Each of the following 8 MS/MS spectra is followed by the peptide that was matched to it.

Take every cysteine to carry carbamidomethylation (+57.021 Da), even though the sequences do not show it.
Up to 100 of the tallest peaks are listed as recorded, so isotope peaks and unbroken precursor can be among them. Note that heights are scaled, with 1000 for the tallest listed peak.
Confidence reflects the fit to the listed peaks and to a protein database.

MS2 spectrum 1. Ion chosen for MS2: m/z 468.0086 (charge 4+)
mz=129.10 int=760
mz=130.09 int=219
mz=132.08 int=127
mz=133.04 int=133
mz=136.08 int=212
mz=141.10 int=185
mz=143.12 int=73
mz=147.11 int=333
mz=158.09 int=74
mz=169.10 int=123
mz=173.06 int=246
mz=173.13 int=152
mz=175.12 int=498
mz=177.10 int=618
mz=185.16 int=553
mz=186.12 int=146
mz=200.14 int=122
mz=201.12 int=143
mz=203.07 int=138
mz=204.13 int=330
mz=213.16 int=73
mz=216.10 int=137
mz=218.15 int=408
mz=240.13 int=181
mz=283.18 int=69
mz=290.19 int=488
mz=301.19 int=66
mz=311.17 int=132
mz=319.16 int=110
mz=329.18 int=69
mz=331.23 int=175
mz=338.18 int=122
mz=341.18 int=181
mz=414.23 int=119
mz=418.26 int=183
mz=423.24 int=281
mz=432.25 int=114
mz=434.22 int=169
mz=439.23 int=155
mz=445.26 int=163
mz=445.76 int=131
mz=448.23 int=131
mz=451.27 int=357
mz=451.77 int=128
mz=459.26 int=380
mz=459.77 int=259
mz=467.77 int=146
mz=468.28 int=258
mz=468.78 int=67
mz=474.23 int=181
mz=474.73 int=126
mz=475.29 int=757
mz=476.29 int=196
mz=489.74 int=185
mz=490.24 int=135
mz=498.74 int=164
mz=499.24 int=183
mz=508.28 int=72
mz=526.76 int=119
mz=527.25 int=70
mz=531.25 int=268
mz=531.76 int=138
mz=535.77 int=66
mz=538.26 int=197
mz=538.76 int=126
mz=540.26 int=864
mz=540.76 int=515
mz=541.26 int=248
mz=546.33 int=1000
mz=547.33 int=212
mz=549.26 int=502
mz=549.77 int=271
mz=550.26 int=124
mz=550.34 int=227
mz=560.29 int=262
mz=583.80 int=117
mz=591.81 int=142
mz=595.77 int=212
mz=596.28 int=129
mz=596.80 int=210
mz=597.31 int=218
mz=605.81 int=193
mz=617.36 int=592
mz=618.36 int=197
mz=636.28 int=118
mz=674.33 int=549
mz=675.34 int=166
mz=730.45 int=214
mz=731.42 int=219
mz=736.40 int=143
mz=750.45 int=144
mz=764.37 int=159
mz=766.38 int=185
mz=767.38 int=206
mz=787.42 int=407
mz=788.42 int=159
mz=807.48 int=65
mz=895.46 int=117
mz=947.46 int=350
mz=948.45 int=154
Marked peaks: y1-H2O (129.10) | y1-NH3 (130.09) | y1 (147.11) | y2-H2O (200.14) | y2-NH3 (201.12) | b2 (203.07) | internal AGS (216.10) | y2 (218.15) | internal LAGS (329.18) | y3 (331.23) | y12^3 (414.23) | y4 (418.26) | b8^2 (434.22) | y5 (475.29) | y5 13C (476.29) | b9-H2O^2 (489.74) | b9-H2O^2 13C (490.24) | b9^2 (498.74) | b9^2 13C (499.24) | b10-H2O^2 (540.26) | b10-H2O^2 13C (540.76) | b10-H2O^2 13C2 (541.26) | y6 (546.33) | y6 13C (547.33) | b10^2 (549.26) | b10^2 13C (549.77) | b10^2 13C2 (550.26) | b11-H2O^2 (596.80) | b11^2 (605.81) | b7 (766.38)
ID: SDIKGQHTETLLAGSLAK 99%
Calculated mass: 1868.0003 Da
Source protein: General transcription factor IIH subunit 3 (GTF2H3, Q13889)
Protein's organism: Homo sapiens
Neutral mass: 1868.005 Da
Order taken from the database: S1-D2, I3-Q6

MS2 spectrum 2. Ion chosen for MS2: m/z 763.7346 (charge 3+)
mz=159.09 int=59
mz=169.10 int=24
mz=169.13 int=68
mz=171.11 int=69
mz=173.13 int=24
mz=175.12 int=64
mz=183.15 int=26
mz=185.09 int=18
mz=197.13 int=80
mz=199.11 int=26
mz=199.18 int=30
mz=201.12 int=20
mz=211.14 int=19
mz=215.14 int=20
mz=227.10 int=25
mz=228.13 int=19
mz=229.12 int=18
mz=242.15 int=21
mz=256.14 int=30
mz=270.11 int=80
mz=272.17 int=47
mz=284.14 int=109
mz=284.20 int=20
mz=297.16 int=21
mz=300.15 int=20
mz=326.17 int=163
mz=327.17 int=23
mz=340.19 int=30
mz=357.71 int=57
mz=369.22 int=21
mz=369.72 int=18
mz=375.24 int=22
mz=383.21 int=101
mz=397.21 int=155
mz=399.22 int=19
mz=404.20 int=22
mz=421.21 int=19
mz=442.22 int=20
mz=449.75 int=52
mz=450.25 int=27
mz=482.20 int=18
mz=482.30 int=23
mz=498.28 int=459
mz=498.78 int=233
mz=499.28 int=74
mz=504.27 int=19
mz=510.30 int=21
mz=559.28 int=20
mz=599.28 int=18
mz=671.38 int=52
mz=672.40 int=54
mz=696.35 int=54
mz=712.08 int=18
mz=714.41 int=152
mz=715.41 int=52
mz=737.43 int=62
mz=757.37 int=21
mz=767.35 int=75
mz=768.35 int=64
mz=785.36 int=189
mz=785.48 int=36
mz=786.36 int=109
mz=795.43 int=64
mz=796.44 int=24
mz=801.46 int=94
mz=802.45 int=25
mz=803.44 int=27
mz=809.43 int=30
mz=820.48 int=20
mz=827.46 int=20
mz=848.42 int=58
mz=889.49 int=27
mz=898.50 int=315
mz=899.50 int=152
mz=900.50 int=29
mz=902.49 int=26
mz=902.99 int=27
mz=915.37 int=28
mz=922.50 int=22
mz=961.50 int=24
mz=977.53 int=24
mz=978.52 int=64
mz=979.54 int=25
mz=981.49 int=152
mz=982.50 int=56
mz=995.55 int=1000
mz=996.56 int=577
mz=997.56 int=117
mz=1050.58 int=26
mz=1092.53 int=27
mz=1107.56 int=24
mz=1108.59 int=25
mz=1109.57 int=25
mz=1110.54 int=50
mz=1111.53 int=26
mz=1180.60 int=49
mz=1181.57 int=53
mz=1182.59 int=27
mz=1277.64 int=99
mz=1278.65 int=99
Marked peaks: imm(W) (159.09) | internal VP-CO (169.13) | internal LS-CO (173.13) | y1 (175.12) | internal LP-CO (183.15) | internal PS (185.09) | internal VP (197.13) | internal EP-CO (199.11) | internal LS (201.12) | internal LP (211.14) | internal EP (227.10) | internal VE (229.12) | internal PW-CO (256.14) | internal PW (284.14) | internal VEA (300.15) | internal PVE (326.17) | internal PVE 13C (327.17) | internal PLE (340.19) | y6^2 (357.71) | y3 (375.24) | internal PWV (383.21) | internal PVEA (397.21) | y8^2 (449.75) | y8^2 13C (450.25) | b4-H2O (482.20) | y9^2 (498.28) | y9^2 13C (498.78) | y9^2 13C2 (499.28) | y4 (504.27) | internal PVEAL (510.30) | y6 (714.41) | a6 (757.37) | b6-H2O (767.35) | b6-H2O 13C (768.35) | b6 (785.36) | b6 13C (786.36) | y7 (801.46) | y7 13C (802.45) | y8 (898.50) | y8 13C (899.50) | y8 13C2 (900.50) | y9-H2O (977.53) | y9-NH3 (978.52) | b8 (981.49) | y9 (995.55) | y9 13C (996.56) | y9 13C2 (997.56) | b9 (1110.54) | b10 (1181.57)
ID: WSEPWVPVEALPPSPLELSR 99%
Calculated mass: 2288.1841 Da
Source protein: WD repeat-containing protein 62 (WDR62, O43379)
Protein's organism: Homo sapiens
Neutral mass: 2288.182 Da
Order taken from the database: W1-V6, P7-V8, P15-L16, L18-S19

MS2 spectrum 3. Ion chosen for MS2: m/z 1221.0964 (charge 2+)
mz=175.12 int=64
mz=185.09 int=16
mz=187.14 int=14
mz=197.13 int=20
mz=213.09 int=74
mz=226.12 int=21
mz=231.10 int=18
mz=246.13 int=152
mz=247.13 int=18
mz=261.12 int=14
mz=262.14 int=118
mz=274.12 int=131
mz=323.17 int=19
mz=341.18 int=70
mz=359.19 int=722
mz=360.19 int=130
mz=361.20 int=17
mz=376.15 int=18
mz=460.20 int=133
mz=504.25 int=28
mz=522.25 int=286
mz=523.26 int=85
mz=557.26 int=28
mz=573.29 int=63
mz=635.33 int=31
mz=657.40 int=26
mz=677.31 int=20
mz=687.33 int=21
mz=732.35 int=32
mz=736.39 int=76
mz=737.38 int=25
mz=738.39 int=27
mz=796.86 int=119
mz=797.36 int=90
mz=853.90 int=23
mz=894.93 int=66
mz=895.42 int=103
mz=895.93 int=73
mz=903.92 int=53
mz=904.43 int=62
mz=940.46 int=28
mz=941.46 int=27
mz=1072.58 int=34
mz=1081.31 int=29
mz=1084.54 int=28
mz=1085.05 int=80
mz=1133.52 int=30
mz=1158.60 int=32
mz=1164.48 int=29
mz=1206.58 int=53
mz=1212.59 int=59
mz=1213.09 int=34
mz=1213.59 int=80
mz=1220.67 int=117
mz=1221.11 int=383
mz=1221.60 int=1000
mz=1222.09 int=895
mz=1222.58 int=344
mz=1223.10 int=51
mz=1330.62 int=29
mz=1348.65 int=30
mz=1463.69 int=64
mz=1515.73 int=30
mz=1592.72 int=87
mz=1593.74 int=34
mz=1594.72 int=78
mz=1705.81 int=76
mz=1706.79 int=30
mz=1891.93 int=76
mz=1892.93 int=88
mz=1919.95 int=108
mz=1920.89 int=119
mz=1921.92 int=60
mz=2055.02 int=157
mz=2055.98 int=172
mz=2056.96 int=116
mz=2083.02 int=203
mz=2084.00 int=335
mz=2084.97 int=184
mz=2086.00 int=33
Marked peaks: internal PD-CO (185.09) | internal PD (213.09) | a2 (246.13) | a2 13C (247.13) | internal YP (261.12) | y2 (262.14) | b2 (274.12) | y3-H2O (341.18) | y3 (359.19) | y3 13C (360.19) | y3 13C2 (361.20) | internal YPD (376.15) | b3 (460.20) | y4-H2O (504.25) | y4 (522.25) | y4 13C (523.26) | b4 (573.29) | y5 (635.33) | b5 (687.33) | b11^2 (732.35) | y6 (736.39) | b12^2 (796.86) | b12^2 13C (797.36) | b14-H2O^2 (894.93) | b14-NH3^2 (895.42) | b14-NH3^2 13C (895.93) | b14^2 (903.92) | b14^2 13C (904.43) | y17^2 (1084.54) | precursor-NH3^2 (1212.59) | precursor-NH3^2 13C (1213.09) | precursor-NH3^2 13C2 (1213.59) | b11 (1463.69) | b12 (1592.72) | b13 (1705.81) | b15 (1919.95) | a16 (2055.02) | b16 (2083.02)
ID: CIWLNSQFREEEITLYPDK 99%
Calculated mass: 2440.1733 Da
Source protein: Ubiquitin carboxyl-terminal hydrolase 7 (USP7, Q93009)
Protein's organism: Homo sapiens
Neutral mass: 2440.178 Da
Order taken from the database: C1-I2, S6-E11, D18-K19

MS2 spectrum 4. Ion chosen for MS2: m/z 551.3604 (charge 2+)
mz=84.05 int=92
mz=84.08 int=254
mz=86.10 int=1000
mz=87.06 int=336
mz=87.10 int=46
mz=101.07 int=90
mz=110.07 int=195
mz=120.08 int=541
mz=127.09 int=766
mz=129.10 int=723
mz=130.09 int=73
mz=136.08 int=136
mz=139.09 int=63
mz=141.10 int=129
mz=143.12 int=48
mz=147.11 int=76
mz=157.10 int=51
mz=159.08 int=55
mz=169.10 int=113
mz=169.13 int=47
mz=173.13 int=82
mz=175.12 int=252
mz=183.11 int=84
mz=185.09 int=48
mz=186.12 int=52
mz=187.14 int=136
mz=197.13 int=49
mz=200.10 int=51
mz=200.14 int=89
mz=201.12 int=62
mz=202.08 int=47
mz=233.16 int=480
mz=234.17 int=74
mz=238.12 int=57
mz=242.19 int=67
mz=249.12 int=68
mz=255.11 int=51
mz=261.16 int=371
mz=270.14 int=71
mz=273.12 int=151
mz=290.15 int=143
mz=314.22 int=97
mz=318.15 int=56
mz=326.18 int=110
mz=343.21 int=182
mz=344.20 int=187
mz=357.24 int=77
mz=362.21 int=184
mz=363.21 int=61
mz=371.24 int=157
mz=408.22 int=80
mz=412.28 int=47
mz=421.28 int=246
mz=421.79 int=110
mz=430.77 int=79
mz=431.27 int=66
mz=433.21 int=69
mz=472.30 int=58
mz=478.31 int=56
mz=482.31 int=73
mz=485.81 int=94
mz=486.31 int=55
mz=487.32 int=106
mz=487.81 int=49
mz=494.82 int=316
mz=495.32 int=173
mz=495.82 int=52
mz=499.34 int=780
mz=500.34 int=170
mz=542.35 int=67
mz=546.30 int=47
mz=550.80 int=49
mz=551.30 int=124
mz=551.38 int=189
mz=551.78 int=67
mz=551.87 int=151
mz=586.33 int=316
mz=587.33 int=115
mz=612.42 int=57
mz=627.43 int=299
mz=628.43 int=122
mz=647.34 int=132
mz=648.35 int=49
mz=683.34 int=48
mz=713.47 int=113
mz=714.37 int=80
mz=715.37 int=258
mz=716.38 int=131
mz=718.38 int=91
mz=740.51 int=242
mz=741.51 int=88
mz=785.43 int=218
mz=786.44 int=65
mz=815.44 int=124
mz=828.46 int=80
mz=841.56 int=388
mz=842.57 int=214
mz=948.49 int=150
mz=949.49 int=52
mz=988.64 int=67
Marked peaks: imm(K-NH3) (84.08) | imm(L/I) (86.10) | imm(L/I) 13C (87.10) | imm(F) (120.08) | y1-H2O (129.10) | y1-NH3 (130.09) | y1 (147.11) | internal PV-CO (169.13) | internal PV (197.13) | a2 (233.16) | a2 13C (234.17) | internal LK (242.19) | internal FT (249.12) | b2 (261.16) | y5^2 (314.22) | b3-H2O (344.20) | b3 (362.21) | b3 13C (363.21) | y7-H2O^2 (412.28) | y7^2 (421.28) | y7^2 13C (421.79) | b8^2 (478.31) | y4-NH3 (482.31) | y8-H2O^2 (485.81) | y8-H2O^2 13C (486.31) | y8^2 (494.82) | y8^2 13C (495.32) | y8^2 13C2 (495.82) | y4 (499.34) | y4 13C (500.34) | precursor-H2O^2 (542.35) | y5 (627.43) | y5 13C (628.43) | y6 (740.51) | y6 13C (741.51) | y7 (841.56) | y7 13C (842.57) | y8 (988.64)
ID: IFTLKPVRK 99%
Calculated mass: 1100.7070 Da
Source protein: Nucleoporin SEH1 (SEH1L, Q96EE3)
Protein's organism: Homo sapiens
Neutral mass: 1100.706 Da
Order taken from the database: P6-R8

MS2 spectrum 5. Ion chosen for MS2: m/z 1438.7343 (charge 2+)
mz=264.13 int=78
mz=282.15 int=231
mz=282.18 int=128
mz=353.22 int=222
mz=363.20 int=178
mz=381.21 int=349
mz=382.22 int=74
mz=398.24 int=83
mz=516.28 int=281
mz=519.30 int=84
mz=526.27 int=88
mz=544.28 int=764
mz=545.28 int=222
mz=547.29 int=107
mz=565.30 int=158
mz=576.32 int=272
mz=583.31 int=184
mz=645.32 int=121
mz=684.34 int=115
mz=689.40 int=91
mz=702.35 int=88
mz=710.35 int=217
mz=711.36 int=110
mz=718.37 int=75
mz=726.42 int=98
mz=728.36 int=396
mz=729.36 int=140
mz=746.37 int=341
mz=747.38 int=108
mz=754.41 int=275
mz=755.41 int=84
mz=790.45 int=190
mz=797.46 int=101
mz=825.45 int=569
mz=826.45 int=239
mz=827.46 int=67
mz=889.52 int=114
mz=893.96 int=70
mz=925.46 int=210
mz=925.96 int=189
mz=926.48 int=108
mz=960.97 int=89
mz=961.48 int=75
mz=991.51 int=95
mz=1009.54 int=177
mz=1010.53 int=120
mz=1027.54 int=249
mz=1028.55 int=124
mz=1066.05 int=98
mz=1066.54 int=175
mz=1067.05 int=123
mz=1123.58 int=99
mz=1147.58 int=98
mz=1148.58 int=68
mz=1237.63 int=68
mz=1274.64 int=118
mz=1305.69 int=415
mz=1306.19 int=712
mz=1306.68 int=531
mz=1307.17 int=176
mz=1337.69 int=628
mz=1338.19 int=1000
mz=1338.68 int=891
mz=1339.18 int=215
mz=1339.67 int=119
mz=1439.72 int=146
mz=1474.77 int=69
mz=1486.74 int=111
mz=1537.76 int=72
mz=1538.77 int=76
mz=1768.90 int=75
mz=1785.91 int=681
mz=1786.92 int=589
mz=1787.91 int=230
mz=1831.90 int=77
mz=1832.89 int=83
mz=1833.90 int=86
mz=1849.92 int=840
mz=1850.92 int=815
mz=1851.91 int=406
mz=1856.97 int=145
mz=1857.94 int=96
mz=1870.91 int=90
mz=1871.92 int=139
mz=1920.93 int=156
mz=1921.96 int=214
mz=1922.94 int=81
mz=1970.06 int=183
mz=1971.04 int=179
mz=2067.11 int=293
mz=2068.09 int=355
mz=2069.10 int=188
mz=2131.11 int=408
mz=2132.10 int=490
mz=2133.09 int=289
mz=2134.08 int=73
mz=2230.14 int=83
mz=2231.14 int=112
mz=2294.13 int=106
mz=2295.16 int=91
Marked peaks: b3-H2O (282.15) | internal PLA (282.18) | internal PPSV (381.21) | internal PPSV 13C (382.22) | y4 (519.30) | internal PPSVY (544.28) | internal PPSVY 13C (545.28) | b6-H2O (565.30) | y5 (576.32) | b6 (583.31) | y6 (689.40) | a7 (718.37) | b7-H2O (728.36) | b7-H2O 13C (729.36) | b7 (746.37) | b7 13C (747.38) | y7 (790.45) | y8 (889.52) | y18^2 (925.46) | y19^2 (960.97) | y19^2 13C (961.48) | b10-H2O (1009.54) | b10-H2O 13C (1010.53) | b10 (1027.54) | b10 13C (1028.55) | y21^2 (1066.05) | y21^2 13C (1066.54) | y21^2 13C2 (1067.05) | y10 (1123.58) | y22^2 (1147.58) | y11 (1237.63) | y26^2 (1337.69) | y26^2 13C (1338.19) | y26^2 13C2 (1338.68) | y26^2 13C3 (1339.18) | y14 (1537.76) | b16 (1538.77) | y18-CH4SO (1785.91) | y18-CH4SO 13C (1786.92) | y18-CH4SO 13C2 (1787.91) | y18-H2O (1831.90) | y18-H2O 13C (1832.89) | y18-H2O 13C2 (1833.90) | y18 (1849.92) | y18 13C (1850.92) | y18 13C2 (1851.91) | y19 (1920.93) | y21 (2131.11) | y21 13C (2132.10) | y21 13C2 (2133.09) | y21 13C3 (2134.08) | y22-CH4SO (2230.14) | y22-CH4SO 13C (2231.14) | y22 (2294.13)
ID: TTPPSVYPLAPGSAAQTNSM(+15.99)VTLGCLVK 98%
Calculated mass: 2875.4460 Da
Neutral mass: 2875.454 Da
Order taken from the database: P3-V6, P8-L9, P11-A14, A15-Q16, S19-M20, C25-K28

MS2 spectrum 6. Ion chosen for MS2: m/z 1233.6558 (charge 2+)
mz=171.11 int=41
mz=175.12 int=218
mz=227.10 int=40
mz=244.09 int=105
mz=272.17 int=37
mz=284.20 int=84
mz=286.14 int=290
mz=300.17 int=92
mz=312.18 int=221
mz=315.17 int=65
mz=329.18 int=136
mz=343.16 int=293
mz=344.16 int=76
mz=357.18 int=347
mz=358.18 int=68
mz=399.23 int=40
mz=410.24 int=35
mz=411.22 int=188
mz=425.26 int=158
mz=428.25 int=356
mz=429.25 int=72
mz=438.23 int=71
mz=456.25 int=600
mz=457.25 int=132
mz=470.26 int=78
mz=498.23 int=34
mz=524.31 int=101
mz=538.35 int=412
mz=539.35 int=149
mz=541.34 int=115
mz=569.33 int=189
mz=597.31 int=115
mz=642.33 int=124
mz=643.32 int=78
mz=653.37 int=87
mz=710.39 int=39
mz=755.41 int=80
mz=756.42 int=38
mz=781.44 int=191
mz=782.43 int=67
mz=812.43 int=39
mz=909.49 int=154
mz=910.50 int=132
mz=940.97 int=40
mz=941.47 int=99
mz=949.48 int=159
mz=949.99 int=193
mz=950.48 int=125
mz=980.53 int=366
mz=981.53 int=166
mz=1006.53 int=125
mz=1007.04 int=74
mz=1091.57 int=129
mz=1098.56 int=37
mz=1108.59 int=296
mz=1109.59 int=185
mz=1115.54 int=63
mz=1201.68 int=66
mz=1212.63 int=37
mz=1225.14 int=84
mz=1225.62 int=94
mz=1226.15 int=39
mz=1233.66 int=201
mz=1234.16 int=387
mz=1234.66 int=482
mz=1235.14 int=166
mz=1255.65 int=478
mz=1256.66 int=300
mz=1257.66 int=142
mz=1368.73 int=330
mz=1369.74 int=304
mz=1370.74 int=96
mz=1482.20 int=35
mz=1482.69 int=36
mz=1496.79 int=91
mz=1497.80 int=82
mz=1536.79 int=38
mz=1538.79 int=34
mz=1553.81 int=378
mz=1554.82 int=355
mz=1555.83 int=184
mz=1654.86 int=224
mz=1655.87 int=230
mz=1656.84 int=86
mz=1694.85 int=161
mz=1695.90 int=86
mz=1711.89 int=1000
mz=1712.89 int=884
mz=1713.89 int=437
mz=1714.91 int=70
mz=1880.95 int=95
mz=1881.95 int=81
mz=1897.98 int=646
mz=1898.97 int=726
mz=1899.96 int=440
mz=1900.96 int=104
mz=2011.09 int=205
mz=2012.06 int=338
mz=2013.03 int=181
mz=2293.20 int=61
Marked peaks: b2 (171.11) | y1 (175.12) | internal QD (244.09) | internal AVI (284.20) | b3 (286.14) | internal IW (300.17) | y2 (312.18) | a4 (329.18) | internal GDAV (343.16) | internal GDAV 13C (344.16) | b4 (357.18) | b4 13C (358.18) | internal DAVI (399.23) | y3 (425.26) | a5 (428.25) | a5 13C (429.25) | b5-H2O (438.23) | b5 (456.25) | b5 13C (457.25) | internal QDLL (470.26) | y4 (538.35) | y4 13C (539.35) | a6 (541.34) | b6 (569.33) | y5 (653.37) | b7 (755.41) | b7 13C (756.42) | y6 (781.44) | b8 (812.43) | y7 (909.49) | y7 13C (910.50) | y16-NH3^2 (940.97) | y16^2 (949.48) | y16^2 13C (949.99) | y16^2 13C2 (950.48) | y8 (980.53) | y8 13C (981.53) | y9-NH3 (1091.57) | b11 (1098.56) | y9 (1108.59) | y9 13C (1109.59) | precursor-NH3^2 (1225.14) | y10 (1255.65) | y10 13C (1256.66) | y10 13C2 (1257.66) | y11 (1368.73) | y11 13C (1369.74) | y11 13C2 (1370.74) | y12 (1496.79) | y12 13C (1497.80) | y13-NH3 (1536.79) | y13 (1553.81) | y13 13C (1554.82) | y13 13C2 (1555.83) | y14 (1654.86) | y14 13C (1655.87) | y15-NH3 (1694.85) | y15 (1711.89) | y15 13C (1712.89) | y15 13C2 (1713.89) | y16-NH3 (1880.95) | y16-NH3 13C (1881.95) | y16 (1897.98) | y16 13C (1898.97) | y16 13C2 (1899.96) | y16 13C3 (1900.96) | y17 (2011.09)
ID: LGDAVIWGTGQLFQAQQDLLHR 99%
Calculated mass: 2465.2815 Da
Source protein: Nuclear pore complex protein Nup160 (NUP160, Q12769)
Protein's organism: Homo sapiens
Neutral mass: 2465.297 Da
Order taken from the database: L1-G2

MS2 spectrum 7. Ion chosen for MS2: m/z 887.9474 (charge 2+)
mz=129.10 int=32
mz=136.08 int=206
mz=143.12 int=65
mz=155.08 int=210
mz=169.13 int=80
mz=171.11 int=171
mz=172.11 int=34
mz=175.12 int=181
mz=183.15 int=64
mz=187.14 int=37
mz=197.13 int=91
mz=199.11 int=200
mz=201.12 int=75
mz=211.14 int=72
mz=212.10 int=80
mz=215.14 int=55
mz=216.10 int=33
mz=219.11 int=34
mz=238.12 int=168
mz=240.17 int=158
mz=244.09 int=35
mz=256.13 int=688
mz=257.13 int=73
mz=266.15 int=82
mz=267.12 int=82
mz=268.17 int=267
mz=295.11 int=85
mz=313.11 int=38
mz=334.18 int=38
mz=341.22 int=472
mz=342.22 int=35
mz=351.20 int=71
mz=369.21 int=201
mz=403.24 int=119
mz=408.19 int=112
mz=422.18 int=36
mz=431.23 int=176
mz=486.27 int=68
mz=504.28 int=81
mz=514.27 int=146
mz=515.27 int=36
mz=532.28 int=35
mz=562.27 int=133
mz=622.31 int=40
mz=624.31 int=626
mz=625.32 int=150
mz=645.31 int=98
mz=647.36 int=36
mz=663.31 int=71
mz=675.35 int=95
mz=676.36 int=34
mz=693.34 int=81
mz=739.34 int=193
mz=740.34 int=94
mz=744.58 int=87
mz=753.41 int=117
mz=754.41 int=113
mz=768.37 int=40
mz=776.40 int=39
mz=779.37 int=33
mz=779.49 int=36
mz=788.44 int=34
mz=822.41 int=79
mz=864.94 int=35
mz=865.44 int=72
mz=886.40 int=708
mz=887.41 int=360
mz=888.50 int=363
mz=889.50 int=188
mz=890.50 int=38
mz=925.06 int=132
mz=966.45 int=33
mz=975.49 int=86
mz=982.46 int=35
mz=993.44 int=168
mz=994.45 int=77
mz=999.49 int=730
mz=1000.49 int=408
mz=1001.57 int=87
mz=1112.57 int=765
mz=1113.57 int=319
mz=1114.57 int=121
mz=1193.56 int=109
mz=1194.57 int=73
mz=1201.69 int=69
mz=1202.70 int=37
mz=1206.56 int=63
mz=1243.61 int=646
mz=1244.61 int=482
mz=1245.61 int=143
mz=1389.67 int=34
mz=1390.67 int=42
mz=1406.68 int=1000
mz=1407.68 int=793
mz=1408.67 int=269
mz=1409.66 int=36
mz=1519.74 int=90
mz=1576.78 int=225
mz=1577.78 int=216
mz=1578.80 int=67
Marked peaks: imm(Y) (136.08) | internal PG (155.08) | a2 (171.11) | y1 (175.12) | b2 (199.11) | internal NT (216.10) | b3-H2O (238.12) | b3 (256.13) | b3 13C (257.13) | internal YM-CO (267.12) | internal PGI (268.17) | internal YM (295.11) | internal GIY (334.18) | a4 (341.22) | a4 13C (342.22) | b4-H2O (351.20) | b4 (369.21) | internal IYM (408.19) | internal PGIY (431.23) | a5 (504.28) | b5-H2O (514.27) | b5-H2O 13C (515.27) | b5 (532.28) | y10^2 (622.31) | y5 (624.31) | y5 13C (625.32) | b6-H2O (645.31) | b6 (663.31) | internal PGIYML (675.35) | internal PGIYML 13C (676.36) | y6 (739.34) | y6 13C (740.34) | b7 (776.40) | y8-NH3 (982.46) | y8 (999.49) | y8 13C (1000.49) | y9 (1112.57) | y9 13C (1113.57) | y9 13C2 (1114.57) | y10 (1243.61) | y10 13C (1244.61) | y10 13C2 (1245.61) | y11 (1406.68) | y11 13C (1407.68) | y11 13C2 (1408.67) | y11 13C3 (1409.66) | y13 (1576.78) | y13 13C (1577.78) | y13 13C2 (1578.80)
ID: TPGIYMLIFDNTFSR 99%
Calculated mass: 1773.8760 Da
Source protein: FYVE and coiled-coil domain-containing protein 1 (FYCO1, Q9BQS8)
Protein's organism: Homo sapiens
Neutral mass: 1773.880 Da
Order taken from the database: T1-P2, I8-F9, N11-S14

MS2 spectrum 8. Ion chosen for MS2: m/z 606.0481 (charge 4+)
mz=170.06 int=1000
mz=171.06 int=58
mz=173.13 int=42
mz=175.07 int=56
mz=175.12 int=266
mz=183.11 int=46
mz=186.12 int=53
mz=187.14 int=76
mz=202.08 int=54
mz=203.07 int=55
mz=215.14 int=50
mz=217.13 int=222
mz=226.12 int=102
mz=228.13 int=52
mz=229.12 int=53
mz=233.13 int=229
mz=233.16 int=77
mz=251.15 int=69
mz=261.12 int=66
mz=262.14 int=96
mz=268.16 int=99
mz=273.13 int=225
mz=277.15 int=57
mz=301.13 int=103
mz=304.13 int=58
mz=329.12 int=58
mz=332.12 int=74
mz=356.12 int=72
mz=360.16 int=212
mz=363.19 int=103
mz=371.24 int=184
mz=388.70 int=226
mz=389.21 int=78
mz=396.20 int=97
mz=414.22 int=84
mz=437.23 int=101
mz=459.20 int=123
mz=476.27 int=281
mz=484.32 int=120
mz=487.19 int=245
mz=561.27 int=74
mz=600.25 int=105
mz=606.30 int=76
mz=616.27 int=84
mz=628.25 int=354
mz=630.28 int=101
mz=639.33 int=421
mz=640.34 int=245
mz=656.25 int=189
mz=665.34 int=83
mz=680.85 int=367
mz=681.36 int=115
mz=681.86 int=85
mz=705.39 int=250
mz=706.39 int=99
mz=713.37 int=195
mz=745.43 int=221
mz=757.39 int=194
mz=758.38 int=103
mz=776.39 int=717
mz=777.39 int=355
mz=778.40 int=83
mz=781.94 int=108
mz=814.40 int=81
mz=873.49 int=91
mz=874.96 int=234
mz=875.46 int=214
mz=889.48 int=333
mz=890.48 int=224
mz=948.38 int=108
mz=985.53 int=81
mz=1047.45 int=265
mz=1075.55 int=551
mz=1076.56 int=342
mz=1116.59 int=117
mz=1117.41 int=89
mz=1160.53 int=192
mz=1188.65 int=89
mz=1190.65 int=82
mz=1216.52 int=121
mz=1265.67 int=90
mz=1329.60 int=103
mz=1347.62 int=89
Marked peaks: y2 (262.14) | y3 (363.19) | y6^2 (388.70) | internal LHY (414.22) | internal WLH (437.23) | y4 (476.27) | internal GEYH (487.19) | internal PYSNV (561.27) | y5 (639.33) | y5 13C (640.34) | y6-H2O (758.38) | y6 (776.39) | y6 13C (777.39) | y6 13C2 (778.40) | b13-H2O^2 (814.40) | y14^2 (874.96) | y14^2 13C (875.46) | y7 (889.48) | y7 13C (890.48) | y8 (1075.55) | y8 13C (1076.56) | b11-NH3 (1329.60)
ID: WGEYHPYSNVLWLHYLTDK 99%
Calculated mass: 2420.1590 Da
Source protein: Serine/threonine-protein kinase haspin (HASPIN, Q8TF76)
Protein's organism: Homo sapiens
Neutral mass: 2420.163 Da
Order taken from the database: W1-H5, P6-L11, D18-K19

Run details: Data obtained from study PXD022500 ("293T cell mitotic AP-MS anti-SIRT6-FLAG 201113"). Sample organism: Homo sapiens. Recorded for this sample: strain: HEK293T; material: cells; treatment: paclitaxel (mitotic arrest); time: mitosis; medium: DMEM with 10% fetal bovine serum; extract: anti-FLAG immunoprecipitation, in-gel digest. The protease here was trypsin. Precursors were fragmented using HCD; instrument: Q Exactive HF.